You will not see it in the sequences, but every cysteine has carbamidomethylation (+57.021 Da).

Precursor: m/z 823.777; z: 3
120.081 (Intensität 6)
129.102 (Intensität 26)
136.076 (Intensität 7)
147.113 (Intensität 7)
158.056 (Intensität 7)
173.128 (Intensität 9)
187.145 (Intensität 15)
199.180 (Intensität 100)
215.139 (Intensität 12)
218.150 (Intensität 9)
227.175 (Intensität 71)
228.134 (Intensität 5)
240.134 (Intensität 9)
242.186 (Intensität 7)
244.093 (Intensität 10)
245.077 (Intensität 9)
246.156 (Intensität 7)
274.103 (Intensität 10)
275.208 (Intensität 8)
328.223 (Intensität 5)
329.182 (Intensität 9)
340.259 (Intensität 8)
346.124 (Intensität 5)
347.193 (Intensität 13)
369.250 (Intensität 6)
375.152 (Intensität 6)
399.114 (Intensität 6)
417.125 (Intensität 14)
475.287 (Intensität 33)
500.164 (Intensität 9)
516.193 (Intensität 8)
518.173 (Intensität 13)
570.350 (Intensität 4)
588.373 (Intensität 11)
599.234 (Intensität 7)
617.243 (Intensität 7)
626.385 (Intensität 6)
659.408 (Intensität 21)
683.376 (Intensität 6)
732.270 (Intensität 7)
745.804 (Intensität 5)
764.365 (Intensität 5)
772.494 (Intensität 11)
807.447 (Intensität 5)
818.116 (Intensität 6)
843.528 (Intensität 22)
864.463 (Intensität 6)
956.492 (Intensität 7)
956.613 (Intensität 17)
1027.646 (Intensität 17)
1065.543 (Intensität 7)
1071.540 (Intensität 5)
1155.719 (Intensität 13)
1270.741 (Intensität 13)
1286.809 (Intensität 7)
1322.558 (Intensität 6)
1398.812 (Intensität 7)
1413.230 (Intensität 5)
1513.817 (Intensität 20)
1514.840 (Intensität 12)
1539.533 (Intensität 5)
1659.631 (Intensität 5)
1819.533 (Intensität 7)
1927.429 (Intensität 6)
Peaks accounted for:
- 129.102: y1-H2O
- 147.113: y1
- 187.145: internal-IT-CO
- 199.180: a2
- 215.139: internal-IT
- 218.150: y2
- 227.175: b2
- 242.186: internal-IK
- 244.093: internal-DQ
- 245.077: internal-DE
- 274.103: internal-TGD
- 328.223: internal-IIT
- 329.182: y3-H2O
- 340.259: b3
- 347.193: y3
- 369.250: internal-ALAL
- 417.125: internal-GDED
- 475.287: y4
- 588.373: y5
- 659.408: y6
- 772.494: y7
- 843.528: y8
- 864.463: y16^2
- 956.492: b9
- 956.613: y9
- 1027.646: y10
- 1065.543: y20^2
- 1155.719: y11
- 1270.741: y12
- 1513.817: y14
Top hit: IIITGDEDVDQDQALALAIKEAK (0.99)
Elemental formula: C107H181N27O39
Calculated mass: 2468.3010 Da
Source protein: Band 4.1-like protein 1 (EPB41L1, Q9H4G0)
Taxon: Homo sapiens
Neutral mass: 2468.309 Da

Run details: The sample is from Homo sapiens. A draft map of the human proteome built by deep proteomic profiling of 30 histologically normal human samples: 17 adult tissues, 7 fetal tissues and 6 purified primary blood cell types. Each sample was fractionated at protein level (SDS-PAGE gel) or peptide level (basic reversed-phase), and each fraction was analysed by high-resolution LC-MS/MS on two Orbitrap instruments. Sample details: clinical group: histologically normal; time: fetal; material: ovary; extract: basic reversed-phase peptide fractionation; method: basic reversed-phase fractionation, LTQ Orbitrap Elite; fraction: 09. The digest was prepared with trypsin. The experiment used HCD for fragmentation.